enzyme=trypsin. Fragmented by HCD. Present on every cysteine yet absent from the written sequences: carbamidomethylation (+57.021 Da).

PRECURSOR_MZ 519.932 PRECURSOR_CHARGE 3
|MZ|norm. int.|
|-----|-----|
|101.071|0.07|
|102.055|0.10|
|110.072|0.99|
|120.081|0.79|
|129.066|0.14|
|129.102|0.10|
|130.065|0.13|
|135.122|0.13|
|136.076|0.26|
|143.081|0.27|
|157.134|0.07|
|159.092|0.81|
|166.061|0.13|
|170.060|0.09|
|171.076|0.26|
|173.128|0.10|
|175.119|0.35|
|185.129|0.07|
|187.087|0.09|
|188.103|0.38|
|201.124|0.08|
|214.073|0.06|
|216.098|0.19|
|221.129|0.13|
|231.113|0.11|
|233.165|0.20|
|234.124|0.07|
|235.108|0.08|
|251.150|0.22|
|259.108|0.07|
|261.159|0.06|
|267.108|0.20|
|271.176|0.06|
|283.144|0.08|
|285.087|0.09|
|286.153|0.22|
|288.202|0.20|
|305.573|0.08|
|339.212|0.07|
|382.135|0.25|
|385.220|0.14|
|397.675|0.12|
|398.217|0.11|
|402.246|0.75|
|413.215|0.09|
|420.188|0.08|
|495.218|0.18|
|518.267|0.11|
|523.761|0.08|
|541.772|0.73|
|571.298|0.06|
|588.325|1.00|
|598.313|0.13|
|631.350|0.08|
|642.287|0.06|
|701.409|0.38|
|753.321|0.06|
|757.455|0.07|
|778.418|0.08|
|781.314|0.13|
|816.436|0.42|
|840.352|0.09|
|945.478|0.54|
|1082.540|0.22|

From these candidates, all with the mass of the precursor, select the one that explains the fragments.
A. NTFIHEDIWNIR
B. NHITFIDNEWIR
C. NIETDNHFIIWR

A. Matched b and y ion counts: 11 for A, 3 for B and 1 for C.

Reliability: 0.99
Fragment ions:
ion	m/z
y1+	175.119
y2+	288.202
y3+	402.246
y4+	588.325
y5+	701.409
y6+	816.436
y7+	945.478
y8+	1082.540
y8++	541.772
y9++	598.313
b2+	216.098
y2-NH3+	271.176
y3-NH3+	385.220
y4-NH3+	571.298
y4-NH3++	286.153
b7-NH3+	840.352
b7-H2O++	420.188
a2+	188.103
int. FI-CO	233.165
int. IH	251.150
int. FI	261.159
int. HE	267.108
int. HED	382.135
int. FIH	398.217
int. IHED	495.218
imm(E)	102.055
imm(H)	110.072
imm(F)	120.081
imm(W)	159.092